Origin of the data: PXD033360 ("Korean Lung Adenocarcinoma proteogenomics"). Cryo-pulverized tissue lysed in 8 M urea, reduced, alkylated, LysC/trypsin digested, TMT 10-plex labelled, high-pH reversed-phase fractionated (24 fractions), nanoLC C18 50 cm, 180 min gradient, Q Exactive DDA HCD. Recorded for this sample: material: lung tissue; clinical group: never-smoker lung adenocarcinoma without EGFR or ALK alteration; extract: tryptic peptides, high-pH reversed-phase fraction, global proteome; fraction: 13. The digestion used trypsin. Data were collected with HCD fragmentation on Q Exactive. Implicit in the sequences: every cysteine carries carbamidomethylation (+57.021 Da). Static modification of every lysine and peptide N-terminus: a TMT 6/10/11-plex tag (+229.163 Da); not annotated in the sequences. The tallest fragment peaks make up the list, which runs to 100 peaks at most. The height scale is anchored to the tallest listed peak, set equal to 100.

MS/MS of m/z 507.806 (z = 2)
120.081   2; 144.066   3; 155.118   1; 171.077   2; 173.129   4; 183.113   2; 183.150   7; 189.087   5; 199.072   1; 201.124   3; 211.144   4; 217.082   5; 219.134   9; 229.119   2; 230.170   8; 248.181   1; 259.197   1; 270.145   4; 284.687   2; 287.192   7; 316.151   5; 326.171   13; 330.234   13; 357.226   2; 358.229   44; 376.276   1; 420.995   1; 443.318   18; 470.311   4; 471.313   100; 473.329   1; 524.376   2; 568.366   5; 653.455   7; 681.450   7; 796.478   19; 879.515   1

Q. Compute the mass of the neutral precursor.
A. The expression (m/z − 1.00728) × 2 evaluates to 1013.597 Da.

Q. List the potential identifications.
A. GALPLDTV
Confidence: firm, 99%

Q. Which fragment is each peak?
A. 183.150: internal-LP-CO; 189.087: internal-DT-CO; 199.072: internal-DT-H2O; 201.124: y2-H2O; 211.144: internal-LP; 217.082: internal-DT; 219.134: y2; 229.119: internal-LD; 230.170: cleaved tag; 259.197: a1; 287.192: b1; 316.151: y3-H2O; 326.171: internal-PLD; 330.234: a2; 358.229: b2; 443.318: a3; 471.313: b3; 568.366: b4; 653.455: a5; 681.450: b5; 796.478: b6; 879.515: b7-H2O

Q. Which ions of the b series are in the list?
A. b1, b2, b3, b4, b5 and b6.

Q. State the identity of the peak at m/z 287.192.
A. The signal at m/z 287.192 is annotated b1: the first residue (G), charge 1+.

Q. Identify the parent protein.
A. Endoplasmic reticulum resident protein 29 (ERP29, P30040), residues 37 to 44.

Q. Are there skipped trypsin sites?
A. There are none.